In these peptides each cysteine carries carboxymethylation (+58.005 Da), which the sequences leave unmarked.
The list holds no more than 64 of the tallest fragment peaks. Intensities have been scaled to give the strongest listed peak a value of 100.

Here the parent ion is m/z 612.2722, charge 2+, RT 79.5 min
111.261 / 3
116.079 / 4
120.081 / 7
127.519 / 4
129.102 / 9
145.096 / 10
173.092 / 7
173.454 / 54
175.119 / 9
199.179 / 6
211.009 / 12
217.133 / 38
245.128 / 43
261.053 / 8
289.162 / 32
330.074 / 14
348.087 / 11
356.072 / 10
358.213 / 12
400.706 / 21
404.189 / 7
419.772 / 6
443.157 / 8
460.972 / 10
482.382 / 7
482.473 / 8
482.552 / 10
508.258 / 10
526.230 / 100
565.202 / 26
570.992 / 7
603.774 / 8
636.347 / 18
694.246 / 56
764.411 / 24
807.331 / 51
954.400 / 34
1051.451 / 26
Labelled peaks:
y1 +R 175.119
y3 +GG 289.162
y4 +N(+0.98) 404.189
y5 +C 565.202
y6 +E 694.246
y7 +I 807.331
y8 +F 954.400
y9 +P 1051.451
y9++ 526.230
b2 +AT 173.092
a2 145.096
int(PF-CO) 217.133
int(PF) 245.128
int(PFI) 358.213
F immonium 120.081
Sequence: ATPFIECN(+0.98)GGR
Assignment confidence: high, 99%
PTMs: deamidation on N8
Formula: C51H78N14O19S
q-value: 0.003
Protein match: Collagen alpha-2(IV) chain (Col4a2, P08122)
Location: 1647-1657
Taxon: Mus musculus
Order taken from the database: A1-T2

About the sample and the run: The sample was obtained from Mus musculus. The enzyme used for digestion was trypsin. Run on Orbitrap Fusion.